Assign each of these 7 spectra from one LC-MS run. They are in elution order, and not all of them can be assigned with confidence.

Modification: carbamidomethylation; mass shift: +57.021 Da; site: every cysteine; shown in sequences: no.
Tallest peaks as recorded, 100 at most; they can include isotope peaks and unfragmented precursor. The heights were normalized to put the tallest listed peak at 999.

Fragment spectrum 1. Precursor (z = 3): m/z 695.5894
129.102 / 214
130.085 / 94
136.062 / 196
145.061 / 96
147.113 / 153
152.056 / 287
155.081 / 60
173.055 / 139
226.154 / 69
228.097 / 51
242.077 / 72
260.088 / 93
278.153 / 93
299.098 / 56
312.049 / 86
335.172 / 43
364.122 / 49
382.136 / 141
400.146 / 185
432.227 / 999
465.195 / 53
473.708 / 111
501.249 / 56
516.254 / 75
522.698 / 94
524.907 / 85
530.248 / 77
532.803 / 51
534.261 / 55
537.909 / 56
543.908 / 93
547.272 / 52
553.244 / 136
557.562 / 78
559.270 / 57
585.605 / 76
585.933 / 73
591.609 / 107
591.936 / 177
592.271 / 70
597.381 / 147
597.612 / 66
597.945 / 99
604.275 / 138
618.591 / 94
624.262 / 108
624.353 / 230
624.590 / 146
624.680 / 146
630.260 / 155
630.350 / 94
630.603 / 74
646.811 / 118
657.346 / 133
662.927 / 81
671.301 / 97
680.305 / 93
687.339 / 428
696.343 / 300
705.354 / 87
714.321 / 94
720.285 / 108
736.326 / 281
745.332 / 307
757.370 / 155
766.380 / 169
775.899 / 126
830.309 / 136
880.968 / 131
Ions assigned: y1 +K at 147.113 | y2 +M at 278.153 | y3 +G at 335.172 | y4 +P at 432.227 | y8 at 830.309 | b2 +DG at 173.055 | b3 +S at 260.088 | y1-H2O at 129.102 | y1-NH3 at 130.085 | y5-H3PO4 at 501.249 | y14-H3PO4²⁺ at 745.332 | b3-H2O at 242.077 | b4-H2O at 299.098 | b5-H3PO4 at 400.146 | b10-H3PO4²⁺ at 522.698 | a2 at 145.061 | precursor-H3PO4³⁺ at 662.927
Proposed sequence: DGSGT[Phospho]PSRHS[Phospho]LSGSS[Phospho]PGMK
Est. probability: 35%
Also possible: DGSGT[Phospho]PS[Phospho]RHSLSGSS[Phospho]PGMK (prob. 20%); DGS[Phospho]GTPSRHS[Phospho]LSGSS[Phospho]PGMK (prob. 10%); DGS[Phospho]GTPS[Phospho]RHSLSGSS[Phospho]PGMK (prob. 5%); anything else (prob. 30%)
Positional isomers that this scan does not fully resolve.

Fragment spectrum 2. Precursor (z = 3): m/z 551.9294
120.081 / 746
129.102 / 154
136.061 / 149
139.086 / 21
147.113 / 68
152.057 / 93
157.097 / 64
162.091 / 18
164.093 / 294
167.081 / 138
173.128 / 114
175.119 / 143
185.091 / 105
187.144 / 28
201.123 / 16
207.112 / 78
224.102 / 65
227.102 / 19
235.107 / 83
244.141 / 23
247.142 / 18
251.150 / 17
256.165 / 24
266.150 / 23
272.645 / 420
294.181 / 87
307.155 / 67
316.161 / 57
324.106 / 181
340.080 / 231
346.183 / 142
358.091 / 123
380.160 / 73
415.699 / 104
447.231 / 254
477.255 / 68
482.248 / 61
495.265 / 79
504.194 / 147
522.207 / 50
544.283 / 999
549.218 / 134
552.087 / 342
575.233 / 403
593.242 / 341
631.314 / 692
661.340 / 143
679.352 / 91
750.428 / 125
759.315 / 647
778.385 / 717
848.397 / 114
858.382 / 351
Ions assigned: y1 +R at 175.119 | y3 +GN at 346.183 | y4 +T at 447.231 | y5 +P at 544.283 | y5²⁺ at 272.645 | y6 +S at 631.314 | y6²⁺ at 316.161 | y7 +F at 778.385 | b2 +RS[Phospho] at 324.106 | b4 +PT at 522.207 | b5 +A at 593.242 | y6-H2O²⁺ at 307.155 | b4-H2O at 504.194 | b5-H3PO4 at 495.265 | b5-H2O at 575.233 | b7-H3PO4 at 679.352 | b7-H2O at 759.315 | b7-H2O²⁺ at 380.160 | b8-H2O at 858.382 | int. PS-CO at 157.097 | int. PS-H2O at 167.081 | int. PS at 185.091 | int. FS-CO at 207.112 | int. FS at 235.107 | int. VF at 247.142 | imm. F at 120.081
Proposed sequence: RS[Phospho]PTAPSVFSPTGNR
Est. probability: 95%
Also possible: none in contention
Mods: phosphorylation on S2 | Matched intensity: 73%

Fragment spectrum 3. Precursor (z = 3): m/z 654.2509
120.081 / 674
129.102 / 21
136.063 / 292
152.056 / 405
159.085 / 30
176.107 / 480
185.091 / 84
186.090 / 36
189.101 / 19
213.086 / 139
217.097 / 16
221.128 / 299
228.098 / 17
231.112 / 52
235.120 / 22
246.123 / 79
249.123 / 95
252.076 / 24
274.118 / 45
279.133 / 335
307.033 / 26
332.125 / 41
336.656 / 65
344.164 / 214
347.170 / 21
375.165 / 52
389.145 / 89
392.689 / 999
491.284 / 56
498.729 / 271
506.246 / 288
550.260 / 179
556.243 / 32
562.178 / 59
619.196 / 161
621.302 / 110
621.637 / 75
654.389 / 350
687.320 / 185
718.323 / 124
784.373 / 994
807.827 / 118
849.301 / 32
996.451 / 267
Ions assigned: y2 +PY at 279.133 | y4 +RD at 550.260 | y5 +H at 687.320 | y5²⁺ at 344.164 | y6 +P at 784.373 | y6²⁺ at 392.689 | y8 +PD at 996.451 | y8²⁺ at 498.729 | y9²⁺ +D at 556.243 | b2 +FT at 249.123 | y14-H3PO4²⁺ at 807.827 | b2-H2O at 231.112 | b4-H3PO4 at 375.165 | a2 at 221.128 | int. DP-CO at 185.091 | int. DP at 213.086 | int. PH at 235.120 | int. DPHR at 506.246 | int. PDPHRD at 718.323 | imm. F at 120.081
Proposed sequence: FTGS[Phospho]FDDDPDPHRDPY
Est. probability: 98%
Also possible: none in contention
Mods: phosphorylation on S4 | Matched intensity: 68%

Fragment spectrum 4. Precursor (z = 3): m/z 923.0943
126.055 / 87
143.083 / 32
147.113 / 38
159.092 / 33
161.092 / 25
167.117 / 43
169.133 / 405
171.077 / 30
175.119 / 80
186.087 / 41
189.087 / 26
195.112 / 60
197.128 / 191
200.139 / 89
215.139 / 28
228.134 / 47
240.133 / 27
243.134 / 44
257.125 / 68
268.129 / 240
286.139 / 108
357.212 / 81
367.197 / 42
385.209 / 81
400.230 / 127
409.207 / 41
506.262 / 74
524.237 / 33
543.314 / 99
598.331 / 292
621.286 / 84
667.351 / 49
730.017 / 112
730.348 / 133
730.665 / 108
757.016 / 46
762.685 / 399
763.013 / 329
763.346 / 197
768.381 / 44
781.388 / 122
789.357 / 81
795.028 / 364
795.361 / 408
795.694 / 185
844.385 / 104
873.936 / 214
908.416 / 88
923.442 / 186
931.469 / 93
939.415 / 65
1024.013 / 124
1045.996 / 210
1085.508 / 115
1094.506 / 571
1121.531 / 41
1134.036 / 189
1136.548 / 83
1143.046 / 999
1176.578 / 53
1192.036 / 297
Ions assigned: y1 +R at 175.119 | y3 +PQ at 400.230 | y5 +PT at 598.331 | y16²⁺ at 939.415 | y21²⁺ at 1192.036 | b2 +ST at 189.087 | b3 +P at 286.139 | b4 +V at 385.209 | y6-H3PO4 at 667.351 | y11-H3PO4 at 1136.548 | y19-H3PO4²⁺ at 1045.996 | y21-H3PO4²⁺ at 1143.046 | b2-H2O at 171.077 | b3-H2O at 268.129 | b4-H2O at 367.197 | a2 at 161.092 | a4 at 357.212 | int. PP-CO at 167.117 | int. PV-CO at 169.133 | int. PP at 195.112 | int. PV at 197.128 | int. PPVD at 409.207 | int. PPPVD at 506.262 | int. PPVDD at 524.237 | int. PPPVDD at 621.286 | imm. W at 159.092
Proposed sequence: STPVPPPVDDTWLQSASSHS[Phospho]PTPQR
Est. probability: 80%
Also possible: anything else (prob. 20%)

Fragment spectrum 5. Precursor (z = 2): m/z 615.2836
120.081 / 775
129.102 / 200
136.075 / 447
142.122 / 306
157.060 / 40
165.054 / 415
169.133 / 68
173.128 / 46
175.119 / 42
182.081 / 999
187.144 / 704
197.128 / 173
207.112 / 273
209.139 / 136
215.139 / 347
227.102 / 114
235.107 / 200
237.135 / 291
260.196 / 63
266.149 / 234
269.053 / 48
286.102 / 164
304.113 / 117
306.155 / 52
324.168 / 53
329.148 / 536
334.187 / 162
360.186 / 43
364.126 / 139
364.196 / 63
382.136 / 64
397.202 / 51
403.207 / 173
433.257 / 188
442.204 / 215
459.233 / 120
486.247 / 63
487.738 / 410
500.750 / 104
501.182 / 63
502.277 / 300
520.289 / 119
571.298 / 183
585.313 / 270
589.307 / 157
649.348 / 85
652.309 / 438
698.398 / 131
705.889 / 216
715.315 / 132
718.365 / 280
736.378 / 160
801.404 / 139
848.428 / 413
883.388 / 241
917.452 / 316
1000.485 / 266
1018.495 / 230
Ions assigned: y1 +Y at 182.081 | y2 +F at 329.148 | y5 +HVS at 652.309 | y7 +PV at 848.428 | b2 +IT at 215.139 | b3 +S[Phospho] at 382.136 | b6 +PVH at 715.315 | y8-H3PO4 at 917.452 | y8-H3PO4²⁺ at 459.233 | y9-H3PO4 at 1018.495 | b2-H2O at 197.128 | b3-H2O at 364.126 | b8-H2O²⁺ at 442.204 | a2 at 187.144 | int. SF-CO at 207.112 | int. VH-CO at 209.139 | int. SF at 235.107 | int. VH at 237.135 | int. TS[Phospho] at 269.053 | int. HVS-H2O at 306.155 | int. HVS at 324.168 | int. PVH at 334.187 | int. PVHV at 433.257 | int. S[Phospho]PVH at 501.182 | int. PVHVS at 520.289 | imm. F at 120.081 | imm. Y at 136.075
Proposed sequence: ITS[Phospho]PVHVSFY
Est. probability: 99%
Also possible: none in contention
Mods: phosphorylation on S3 | Matched intensity: 60%

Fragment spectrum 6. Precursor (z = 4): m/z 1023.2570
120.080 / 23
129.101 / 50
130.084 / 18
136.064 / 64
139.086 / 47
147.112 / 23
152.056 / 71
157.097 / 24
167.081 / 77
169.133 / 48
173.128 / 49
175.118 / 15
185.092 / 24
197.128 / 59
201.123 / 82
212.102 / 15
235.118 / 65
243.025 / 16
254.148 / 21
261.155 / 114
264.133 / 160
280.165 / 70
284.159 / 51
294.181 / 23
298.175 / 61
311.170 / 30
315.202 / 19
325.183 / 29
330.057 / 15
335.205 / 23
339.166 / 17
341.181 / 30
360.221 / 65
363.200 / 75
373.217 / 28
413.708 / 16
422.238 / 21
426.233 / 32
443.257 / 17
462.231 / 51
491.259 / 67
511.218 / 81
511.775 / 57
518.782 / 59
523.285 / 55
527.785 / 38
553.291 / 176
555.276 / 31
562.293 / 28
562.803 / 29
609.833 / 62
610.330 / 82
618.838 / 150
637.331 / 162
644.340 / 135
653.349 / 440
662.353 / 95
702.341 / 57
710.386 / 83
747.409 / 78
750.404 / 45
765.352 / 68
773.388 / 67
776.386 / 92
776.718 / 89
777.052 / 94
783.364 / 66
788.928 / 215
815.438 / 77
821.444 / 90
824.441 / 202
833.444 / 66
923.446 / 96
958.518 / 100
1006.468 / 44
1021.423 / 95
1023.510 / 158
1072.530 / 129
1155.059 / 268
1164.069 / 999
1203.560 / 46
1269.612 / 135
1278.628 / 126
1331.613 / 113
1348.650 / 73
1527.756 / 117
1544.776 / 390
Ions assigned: y1 +K at 147.112 | y2 +N at 261.155 | y3 +V at 360.221 | y4 +Y at 523.285 | y5 +N at 637.331 | y6 +I at 750.404 | y7 +A at 821.444 | y8 +H at 958.518 | y9 +N at 1072.530 | y11 +EF at 1348.650 | y13 +PV at 1544.776 | b9²⁺ at 511.218 | y1-H2O at 129.101 | y1-NH3 at 130.084 | y11-NH3 at 1331.613 | y13-NH3 at 1527.756 | y17-NH3²⁺ at 1006.468 | y20-NH3²⁺ at 1155.059 | y23-NH3²⁺ at 1269.612 | b2-H3PO4 at 167.081 | b3-H3PO4 at 264.133 | b4-H3PO4 at 363.200 | b5-H3PO4 at 491.259 | b8-H3PO4²⁺ at 413.708 | b9-H3PO4²⁺ at 462.231 | b10-H3PO4²⁺ at 511.775 | b11-H2O at 1203.560 | b11-H3PO4²⁺ at 562.293 | b12-H3PO4²⁺ at 618.838 | b13-H3PO4²⁺ at 662.353 | b13-H2O²⁺ at 702.341 | b15-H3PO4²⁺ at 747.409 | b17-H3PO4²⁺ at 833.444 | int. TPV-H2O at 280.165 | int. PPV at 294.181 | int. TPV at 298.175 | int. PVQ at 325.183 | int. PPVQ at 422.238 | int. PSLQ at 426.233 | imm. F at 120.080
Proposed sequence: S[Phospho]PPVQPHTPVTISLGTAPSLQNNQPVEFNHAINYVNK via the M+1 peak
Est. probability: 75%
Also possible: SPPVQPHT[Phospho]PVTISLGTAPSLQNNQPVEFNHAINYVNK via the M+1 peak (prob. 25%)
Positional isomers that this scan does not fully resolve.

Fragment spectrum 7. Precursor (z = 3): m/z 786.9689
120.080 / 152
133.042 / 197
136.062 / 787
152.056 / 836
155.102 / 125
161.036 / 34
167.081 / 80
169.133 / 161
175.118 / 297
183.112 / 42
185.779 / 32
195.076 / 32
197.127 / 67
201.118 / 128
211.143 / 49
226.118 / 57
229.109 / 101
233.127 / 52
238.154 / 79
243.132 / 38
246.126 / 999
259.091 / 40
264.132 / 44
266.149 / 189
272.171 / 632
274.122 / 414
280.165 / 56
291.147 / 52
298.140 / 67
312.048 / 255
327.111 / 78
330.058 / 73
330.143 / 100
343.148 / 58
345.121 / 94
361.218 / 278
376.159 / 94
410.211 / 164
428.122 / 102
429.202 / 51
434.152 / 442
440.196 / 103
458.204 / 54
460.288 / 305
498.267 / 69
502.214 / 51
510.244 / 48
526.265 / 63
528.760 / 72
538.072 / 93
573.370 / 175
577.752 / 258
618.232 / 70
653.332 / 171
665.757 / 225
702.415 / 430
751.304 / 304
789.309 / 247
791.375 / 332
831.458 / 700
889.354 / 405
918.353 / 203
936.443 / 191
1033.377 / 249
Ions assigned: y1 +R at 175.118 | y2 +P at 272.171 | y6 at 751.304 | y6²⁺ at 376.159 | b2 +CI at 274.122 | b3 +C at 434.152 | b5 +PS at 618.232 | y6-H3PO4 at 653.332 | a1 at 133.042 | a2 at 246.126 | int. CPS-H2O at 327.111 | int. CPS at 345.121 | int. ICPS at 458.204
Proposed sequence: CICPSLPYSPVS[Phospho]S[Phospho]PQSS[Phospho]PR
Est. probability: 10%
Also possible: CICPSLPYS[Phospho]PVSS[Phospho]PQSS[Phospho]PR (prob. 10%); CICPSLPYS[Phospho]PVS[Phospho]SPQSS[Phospho]PR (prob. 5%); anything else (prob. 75%)
Positional isomers that this scan does not fully resolve.

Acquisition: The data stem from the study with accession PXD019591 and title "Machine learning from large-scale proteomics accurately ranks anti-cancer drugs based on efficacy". Sample from Homo sapiens. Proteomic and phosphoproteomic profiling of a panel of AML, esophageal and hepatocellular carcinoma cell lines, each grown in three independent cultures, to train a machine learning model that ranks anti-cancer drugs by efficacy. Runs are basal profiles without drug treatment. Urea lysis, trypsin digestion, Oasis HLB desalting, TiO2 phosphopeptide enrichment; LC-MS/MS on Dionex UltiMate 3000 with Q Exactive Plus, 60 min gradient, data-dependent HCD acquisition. The peptides come from proteins digested with trypsin. Instrument = Q Exactive Plus.